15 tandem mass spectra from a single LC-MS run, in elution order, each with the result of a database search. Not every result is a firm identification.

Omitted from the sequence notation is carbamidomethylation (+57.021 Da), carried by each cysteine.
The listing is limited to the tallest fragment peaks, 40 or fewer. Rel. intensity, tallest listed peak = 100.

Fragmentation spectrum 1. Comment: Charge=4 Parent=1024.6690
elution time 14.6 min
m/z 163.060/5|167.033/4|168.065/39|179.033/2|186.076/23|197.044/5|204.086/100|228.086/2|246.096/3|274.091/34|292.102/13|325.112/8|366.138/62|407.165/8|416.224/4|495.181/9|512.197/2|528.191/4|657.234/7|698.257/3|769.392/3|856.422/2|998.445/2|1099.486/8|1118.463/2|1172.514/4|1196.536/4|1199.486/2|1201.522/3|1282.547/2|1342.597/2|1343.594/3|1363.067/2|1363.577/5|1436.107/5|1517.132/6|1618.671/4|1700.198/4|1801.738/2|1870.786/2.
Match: none found
Measured neutral mass: 4094.647 Da

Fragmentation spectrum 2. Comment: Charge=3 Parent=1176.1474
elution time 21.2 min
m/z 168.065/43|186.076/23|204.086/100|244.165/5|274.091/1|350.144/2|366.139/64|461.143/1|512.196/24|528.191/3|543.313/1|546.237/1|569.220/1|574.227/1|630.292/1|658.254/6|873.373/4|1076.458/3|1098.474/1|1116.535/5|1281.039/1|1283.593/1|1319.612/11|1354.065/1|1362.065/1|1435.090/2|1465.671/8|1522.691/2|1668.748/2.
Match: NECGILADPK with an N-glycan of about 2409 Da, composition not settled, taking the precursor as the M+1 isotope peak [very likely, 90%]
Measured neutral mass: 3525.420 Da
Peak identities:
| m/z | ion |
|---|---|
| 204.086 | HexNAc |
| 366.139 | HexHexNAc |
| 168.065 | HexNAc-2H2O |
| 512.196 | HexHexNAcFuc |
| 186.076 | HexNAc-H2O |
| 1319.612 | Y1 |
| 1465.671 | Y1+Fuc |
| 244.165 | y2 |
| 1116.535 | Y0 |
| 873.373 | b8 |
| 528.191 | Hex2HexNAc |
| 1522.691 | Y2 |
| 1668.748 | Y2+Fuc |
| 274.091 | NeuAc-H2O |
| 574.227 | b5 |
| 461.143 | b4 |
| 543.313 | y5 |

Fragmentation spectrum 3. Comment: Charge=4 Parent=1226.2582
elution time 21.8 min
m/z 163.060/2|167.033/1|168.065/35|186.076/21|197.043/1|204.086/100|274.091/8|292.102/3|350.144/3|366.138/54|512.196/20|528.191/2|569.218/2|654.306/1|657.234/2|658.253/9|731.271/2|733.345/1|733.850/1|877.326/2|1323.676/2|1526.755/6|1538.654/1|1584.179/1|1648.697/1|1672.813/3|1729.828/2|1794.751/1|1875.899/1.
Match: unassigned
Measured neutral mass: 4901.004 Da

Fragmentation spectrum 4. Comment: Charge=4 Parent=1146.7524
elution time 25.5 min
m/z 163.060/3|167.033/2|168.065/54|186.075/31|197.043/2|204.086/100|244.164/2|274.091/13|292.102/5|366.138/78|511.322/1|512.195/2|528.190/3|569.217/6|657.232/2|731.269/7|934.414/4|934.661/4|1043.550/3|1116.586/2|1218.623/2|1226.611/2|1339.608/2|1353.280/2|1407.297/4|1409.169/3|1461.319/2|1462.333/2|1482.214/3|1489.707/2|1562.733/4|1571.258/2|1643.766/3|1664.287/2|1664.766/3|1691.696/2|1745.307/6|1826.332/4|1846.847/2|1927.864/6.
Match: no confident match
Measured neutral mass: 4582.980 Da

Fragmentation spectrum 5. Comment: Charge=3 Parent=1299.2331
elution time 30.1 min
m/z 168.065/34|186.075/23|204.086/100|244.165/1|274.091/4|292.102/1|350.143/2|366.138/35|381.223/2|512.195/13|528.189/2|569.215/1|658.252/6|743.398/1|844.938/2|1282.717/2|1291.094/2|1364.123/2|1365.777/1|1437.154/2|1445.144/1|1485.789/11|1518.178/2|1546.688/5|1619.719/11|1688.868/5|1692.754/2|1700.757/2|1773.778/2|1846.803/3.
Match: AEFNITLIHPK plus an N-glycan near 2612 Da; its composition is open, taking the precursor as the M+1 isotope peak [very likely, 90%]
Measured neutral mass: 3894.677 Da
Peak identities:
| m/z | ion |
|---|---|
| 204.086 | HexNAc |
| 366.138 | HexHexNAc |
| 168.065 | HexNAc-2H2O |
| 186.075 | HexNAc-H2O |
| 512.195 | HexHexNAcFuc |
| 1485.789 | Y1 |
| 1688.868 | Y2 |
| 274.091 | NeuAc-H2O |
| 381.223 | y3 |
| 1282.717 | Y0 |
| 844.938 | Y2²⁺ |
| 528.189 | Hex2HexNAc |
| 292.102 | NeuAc |
| 244.165 | y2 |
| 743.398 | Y1²⁺ |

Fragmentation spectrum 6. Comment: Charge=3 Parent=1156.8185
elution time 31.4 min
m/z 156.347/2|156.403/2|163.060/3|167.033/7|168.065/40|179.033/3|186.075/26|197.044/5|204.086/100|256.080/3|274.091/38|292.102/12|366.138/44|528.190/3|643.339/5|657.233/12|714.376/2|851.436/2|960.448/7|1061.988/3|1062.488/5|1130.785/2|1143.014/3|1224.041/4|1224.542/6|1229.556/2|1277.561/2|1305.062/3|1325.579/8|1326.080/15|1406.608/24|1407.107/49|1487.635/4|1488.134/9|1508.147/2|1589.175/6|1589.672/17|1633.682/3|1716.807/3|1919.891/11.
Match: SFMVN[+1751.6242]WTHAPGNVEK [very likely, 90%]
Mods: an N-glycan of composition HexNAc4Hex4NeuAc1 on N5 | Elemental formula: C144H222N26O70S | Precursor error: +0.1 ppm | Share of listed intensity explained: 68% | Measured neutral mass: 3467.434 Da
Peak identities:
| m/z | ion |
|---|---|
| 204.086 | HexNAc |
| 366.138 | HexHexNAc |
| 168.065 | HexNAc-2H2O |
| 274.091 | NeuAc-H2O |
| 186.075 | HexNAc-H2O |
| 292.102 | NeuAc |
| 657.233 | HexHexNAcNeuAc |
| 1919.891 | Y1 |
| 1325.579 | b12-NH3 |
| 960.448 | Y1²⁺ |
| 1224.542 | Y4²⁺ iso1 |
| 643.339 | y6 |
| 1062.488 | Y2²⁺ iso1 |
| 1224.041 | Y4²⁺ |
| 528.190 | Hex2HexNAc |
| 1305.062 | Y5²⁺ |
| 1716.807 | Y0 |
| 1061.988 | Y2²⁺ |
| 1143.014 | Y3²⁺ |
| 714.376 | y7 |
| 851.436 | y8 |

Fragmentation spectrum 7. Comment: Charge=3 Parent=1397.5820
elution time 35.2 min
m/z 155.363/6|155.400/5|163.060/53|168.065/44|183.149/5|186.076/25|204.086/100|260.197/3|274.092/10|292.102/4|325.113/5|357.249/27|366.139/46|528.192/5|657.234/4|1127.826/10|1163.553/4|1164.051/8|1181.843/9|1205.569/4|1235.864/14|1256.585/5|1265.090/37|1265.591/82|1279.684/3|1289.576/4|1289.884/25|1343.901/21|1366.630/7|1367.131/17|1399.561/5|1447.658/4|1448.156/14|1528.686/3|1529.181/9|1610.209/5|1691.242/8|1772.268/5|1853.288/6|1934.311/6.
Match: none found
Measured neutral mass: 4189.724 Da

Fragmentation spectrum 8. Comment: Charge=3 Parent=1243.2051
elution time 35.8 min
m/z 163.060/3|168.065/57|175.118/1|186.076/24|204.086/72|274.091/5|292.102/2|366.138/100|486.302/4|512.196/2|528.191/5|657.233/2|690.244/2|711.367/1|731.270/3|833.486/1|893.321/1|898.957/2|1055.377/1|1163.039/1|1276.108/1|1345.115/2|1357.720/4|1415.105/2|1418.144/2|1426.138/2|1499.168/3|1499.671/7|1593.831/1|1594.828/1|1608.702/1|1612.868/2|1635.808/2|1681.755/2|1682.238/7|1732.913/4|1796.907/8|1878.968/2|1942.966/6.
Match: M[+15.9949]IENGSLSFLPTLR carrying about 2134 Da of N-glycan of unsettled composition [very likely, 90%]
Measured neutral mass: 3726.593 Da
Peak identities:
| m/z | ion |
|---|---|
| 366.138 | HexHexNAc |
| 204.086 | HexNAc |
| 168.065 | HexNAc-2H2O |
| 186.076 | HexNAc-H2O |
| 1796.907 | Y1 |
| 1942.966 | Y1+Fuc |
| 528.191 | Hex2HexNAc |
| 486.302 | y4 |
| 512.196 | HexHexNAcFuc |
| 898.957 | Y1²⁺ |
| 175.118 | y1 |
| 1594.828 | Y0 iso1 |
| 1593.831 | Y0 |
| 833.486 | y7 |

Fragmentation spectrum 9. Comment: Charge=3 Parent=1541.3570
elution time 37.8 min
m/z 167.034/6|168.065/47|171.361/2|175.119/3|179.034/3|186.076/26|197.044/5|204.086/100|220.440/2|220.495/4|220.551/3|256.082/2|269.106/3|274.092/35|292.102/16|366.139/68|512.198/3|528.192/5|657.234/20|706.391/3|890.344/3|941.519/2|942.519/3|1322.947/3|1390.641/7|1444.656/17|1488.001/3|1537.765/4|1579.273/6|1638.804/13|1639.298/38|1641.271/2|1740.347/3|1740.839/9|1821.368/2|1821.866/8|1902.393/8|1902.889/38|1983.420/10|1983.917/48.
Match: unassigned
Measured neutral mass: 4621.049 Da

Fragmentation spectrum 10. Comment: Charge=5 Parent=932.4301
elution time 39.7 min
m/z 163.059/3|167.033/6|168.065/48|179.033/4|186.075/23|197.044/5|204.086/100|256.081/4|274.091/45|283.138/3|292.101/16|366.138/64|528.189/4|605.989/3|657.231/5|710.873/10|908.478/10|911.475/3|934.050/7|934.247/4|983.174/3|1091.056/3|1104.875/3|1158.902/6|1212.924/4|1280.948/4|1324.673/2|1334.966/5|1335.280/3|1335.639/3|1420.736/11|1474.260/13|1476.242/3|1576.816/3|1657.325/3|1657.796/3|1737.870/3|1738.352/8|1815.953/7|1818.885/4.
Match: unidentified
Measured neutral mass: 4657.114 Da

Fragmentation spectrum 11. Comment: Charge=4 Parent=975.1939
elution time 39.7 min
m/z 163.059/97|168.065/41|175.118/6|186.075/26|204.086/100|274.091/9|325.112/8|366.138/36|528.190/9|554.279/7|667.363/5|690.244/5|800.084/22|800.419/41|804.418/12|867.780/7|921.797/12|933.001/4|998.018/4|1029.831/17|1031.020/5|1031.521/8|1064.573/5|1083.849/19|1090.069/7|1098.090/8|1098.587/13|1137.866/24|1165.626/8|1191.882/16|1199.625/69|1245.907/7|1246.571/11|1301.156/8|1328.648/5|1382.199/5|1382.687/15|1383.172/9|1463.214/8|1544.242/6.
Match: LGSFEGLVNLTFIHLQHNR carrying about 1703 Da of N-glycan of unsettled composition [very likely, 90%]
Measured neutral mass: 3896.746 Da
Peak identities:
| m/z | ion |
|---|---|
| 204.086 | HexNAc |
| 1199.625 | Y1²⁺ |
| 168.065 | HexNAc-2H2O |
| 800.419 | Y1³⁺ iso1 |
| 366.138 | HexHexNAc |
| 186.075 | HexNAc-H2O |
| 800.084 | Y1³⁺ |
| 1029.831 | Y5³⁺ |
| 1098.587 | Y0²⁺ iso1 |
| 804.418 | y6 |
| 921.797 | Y3³⁺ |
| 528.190 | Hex2HexNAc |
| 1165.626 | y9 |
| 1098.090 | Y0²⁺ |
| 1301.156 | Y2²⁺ |
| 1463.214 | Y4²⁺ |
| 554.279 | y4 |
| 867.780 | Y2³⁺ |
| 175.118 | y1 |
| 1544.242 | Y5²⁺ |
| 667.363 | y5 |
| 1064.573 | y8 |
| 1382.199 | Y3²⁺ |

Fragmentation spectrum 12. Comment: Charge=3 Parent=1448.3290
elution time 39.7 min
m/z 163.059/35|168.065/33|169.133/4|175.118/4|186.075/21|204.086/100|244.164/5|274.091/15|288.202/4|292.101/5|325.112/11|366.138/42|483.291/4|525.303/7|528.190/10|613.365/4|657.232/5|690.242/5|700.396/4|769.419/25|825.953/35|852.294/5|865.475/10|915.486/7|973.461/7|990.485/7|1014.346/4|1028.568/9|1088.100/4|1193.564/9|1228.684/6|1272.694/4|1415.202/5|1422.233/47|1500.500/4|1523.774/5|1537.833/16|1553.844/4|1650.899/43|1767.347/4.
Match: SNYTPITNVPPEVTVLTNSPVELR, glycosylated (about 1703 Da of glycan, composition uncertain) [very likely, 90%]
Measured neutral mass: 4341.965 Da
Peak identities:
| m/z | ion |
|---|---|
| 204.086 | HexNAc |
| 1422.233 | Y1²⁺ |
| 1650.899 | y15 |
| 366.138 | HexHexNAc |
| 825.953 | y15²⁺ |
| 168.065 | HexNAc-2H2O |
| 186.075 | HexNAc-H2O |
| 528.190 | Hex2HexNAc |
| 1028.568 | y9 |
| 915.486 | y8 |
| 525.303 | int. PITNV |
| 990.485 | b9 |
| 973.461 | b9-NH3 |
| 1228.684 | y11 |
| 1523.774 | Y2²⁺ |
| 1553.844 | y14 |
| 613.365 | y5 |
| 700.396 | y6 |
| 175.118 | y1 |
| 1088.100 | y20²⁺ |
| 288.202 | y2 |

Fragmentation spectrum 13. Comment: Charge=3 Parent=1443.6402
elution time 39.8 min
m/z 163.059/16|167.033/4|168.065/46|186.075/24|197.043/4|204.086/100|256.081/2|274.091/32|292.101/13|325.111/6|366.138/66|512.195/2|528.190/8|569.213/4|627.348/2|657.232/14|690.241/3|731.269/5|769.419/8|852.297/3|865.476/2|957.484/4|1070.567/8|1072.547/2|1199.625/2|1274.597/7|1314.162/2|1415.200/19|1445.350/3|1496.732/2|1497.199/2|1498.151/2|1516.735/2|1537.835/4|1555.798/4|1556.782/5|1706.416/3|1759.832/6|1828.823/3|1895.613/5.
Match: not identified
Measured neutral mass: 4327.899 Da

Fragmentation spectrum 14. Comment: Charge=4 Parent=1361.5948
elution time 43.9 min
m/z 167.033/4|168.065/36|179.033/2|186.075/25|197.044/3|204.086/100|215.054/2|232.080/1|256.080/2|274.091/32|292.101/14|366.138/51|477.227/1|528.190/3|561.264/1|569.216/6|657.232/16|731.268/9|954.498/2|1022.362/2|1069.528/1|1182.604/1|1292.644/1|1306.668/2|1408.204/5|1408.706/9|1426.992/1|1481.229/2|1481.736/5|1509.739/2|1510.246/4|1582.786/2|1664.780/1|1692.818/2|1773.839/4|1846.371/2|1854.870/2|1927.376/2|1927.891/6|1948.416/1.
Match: AFEN[+2831.0259]VTDLQWLILDHNLLENSK [very likely, 90%]
Mods: an N-glycan of composition HexNAc7Hex6Fuc1NeuAc1 on N4 | Elemental formula: C227H360N38O114 | Precursor error: -0.7 ppm | Share of listed intensity explained: 86% | Measured neutral mass: 5442.350 Da
Peak identities:
| m/z | ion |
|---|---|
| 204.086 | HexNAc |
| 366.138 | HexHexNAc |
| 168.065 | HexNAc-2H2O |
| 274.091 | NeuAc-H2O |
| 186.075 | HexNAc-H2O |
| 657.232 | HexHexNAcNeuAc |
| 292.101 | NeuAc |
| 1408.706 | Y1²⁺ iso1 |
| 1481.736 | Y1+Fuc²⁺ iso1 |
| 1408.204 | Y1²⁺ |
| 1510.246 | Y2²⁺ iso1 |
| 528.190 | Hex2HexNAc |
| 1481.229 | Y1+Fuc²⁺ |
| 1509.739 | Y2²⁺ |
| 954.498 | y8 |
| 1582.786 | Y2+Fuc²⁺ |
| 1306.668 | Y0²⁺ |
| 477.227 | y4 |
| 1069.528 | y9 |
| 1182.604 | y10 |
| 561.264 | b5 |

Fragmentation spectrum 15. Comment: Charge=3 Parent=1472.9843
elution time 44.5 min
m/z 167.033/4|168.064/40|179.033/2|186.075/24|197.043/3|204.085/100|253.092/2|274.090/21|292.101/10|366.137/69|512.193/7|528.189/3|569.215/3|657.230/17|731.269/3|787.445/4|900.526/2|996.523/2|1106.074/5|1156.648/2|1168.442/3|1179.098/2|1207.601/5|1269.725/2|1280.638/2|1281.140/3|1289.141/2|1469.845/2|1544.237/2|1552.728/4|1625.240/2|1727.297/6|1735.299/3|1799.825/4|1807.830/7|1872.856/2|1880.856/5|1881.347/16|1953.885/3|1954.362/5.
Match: DHNATSILQQLPLLSAMR carrying about 2409 Da of N-glycan of unsettled composition [very likely, 90%]
Measured neutral mass: 4415.931 Da
Peak identities:
| m/z | ion |
|---|---|
| 204.085 | HexNAc |
| 366.137 | HexHexNAc |
| 168.064 | HexNAc-2H2O |
| 186.075 | HexNAc-H2O |
| 274.090 | NeuAc-H2O |
| 657.230 | HexHexNAcNeuAc |
| 292.101 | NeuAc |
| 512.193 | HexHexNAcFuc |
| 1207.601 | Y2²⁺ |
| 1106.074 | Y1²⁺ |
| 787.445 | y7 |
| 1281.140 | Y2+Fuc²⁺ iso1 |
| 528.189 | Hex2HexNAc |
| 1179.098 | Y1+Fuc²⁺ |
| 900.526 | y8 |
| 1156.648 | y10 |
| 1269.725 | y11 |
| 1469.845 | y13 |
| 1280.638 | Y2+Fuc²⁺ |
| 253.092 | b2 |

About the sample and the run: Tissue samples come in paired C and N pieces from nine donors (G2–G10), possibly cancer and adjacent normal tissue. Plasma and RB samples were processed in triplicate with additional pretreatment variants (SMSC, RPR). Protein cleavage by trypsin. Note that fragmentation was by HCD.